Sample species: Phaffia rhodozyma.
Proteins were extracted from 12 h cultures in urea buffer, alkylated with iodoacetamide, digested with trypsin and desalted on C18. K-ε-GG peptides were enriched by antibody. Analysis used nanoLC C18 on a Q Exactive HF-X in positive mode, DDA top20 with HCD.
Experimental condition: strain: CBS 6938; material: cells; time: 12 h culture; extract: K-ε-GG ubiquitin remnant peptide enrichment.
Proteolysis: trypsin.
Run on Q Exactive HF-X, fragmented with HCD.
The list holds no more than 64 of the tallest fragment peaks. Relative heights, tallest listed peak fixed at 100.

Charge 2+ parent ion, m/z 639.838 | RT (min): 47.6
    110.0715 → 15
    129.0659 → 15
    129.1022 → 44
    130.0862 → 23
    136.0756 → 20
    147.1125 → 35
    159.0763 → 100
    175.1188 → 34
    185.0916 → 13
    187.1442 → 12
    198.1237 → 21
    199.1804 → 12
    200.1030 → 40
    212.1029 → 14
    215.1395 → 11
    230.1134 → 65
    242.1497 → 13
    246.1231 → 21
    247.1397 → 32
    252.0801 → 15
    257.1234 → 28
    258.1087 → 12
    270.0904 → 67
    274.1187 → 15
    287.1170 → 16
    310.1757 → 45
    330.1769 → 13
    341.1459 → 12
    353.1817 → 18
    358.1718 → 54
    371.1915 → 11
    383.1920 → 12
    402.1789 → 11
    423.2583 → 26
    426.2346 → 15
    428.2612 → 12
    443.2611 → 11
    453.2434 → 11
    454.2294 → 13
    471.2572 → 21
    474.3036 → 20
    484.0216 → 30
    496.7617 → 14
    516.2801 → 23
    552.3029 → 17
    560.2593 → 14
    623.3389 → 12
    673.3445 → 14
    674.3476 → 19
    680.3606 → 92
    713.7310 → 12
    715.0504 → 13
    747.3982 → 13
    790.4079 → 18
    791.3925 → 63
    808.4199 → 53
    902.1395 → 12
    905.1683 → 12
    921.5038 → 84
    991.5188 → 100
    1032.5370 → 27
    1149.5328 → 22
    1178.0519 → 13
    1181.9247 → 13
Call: TGAQLQGAELYK, probability 99%
Modified residues: none
Theoretical neutral mass: 1277.6616 Da
Bonds covered: 10 of 11
Protein: Cullin-1 (A0A0F7SSL9)
Species: Phaffia rhodozyma
Precursor neutral mass: 1277.661 Da
Stretches of unproven order: T1-G2
Assigned peaks: 129.0659 = internal-GA, 129.1022 = y1-H2O, 130.0862 = y1-NH3, 136.0756 = Y immonium, 147.1125 = y1, 159.0763 = b2, 200.1030 = internal-AQ, 212.1029 = b3-H2O, 230.1134 = b3, 242.1497 = internal-QL, 257.1234 = internal-GAQ, 258.1087 = internal-GAE, 310.1757 = y2, 330.1769 = a4, 341.1459 = b4-NH3, 358.1718 = b4, 371.1915 = internal-GAEL, 423.2583 = y3, 443.2611 = a5, 453.2434 = b5-H2O, 454.2294 = b5-NH3, 471.2572 = b5, 516.2801 = y9-H2O^2+, 552.3029 = y4, 623.3389 = y5, 680.3606 = y6, 790.4079 = y7-H2O, 791.3925 = y7-NH3, 808.4199 = y7, 921.5038 = y8, 1032.5370 = y9-NH3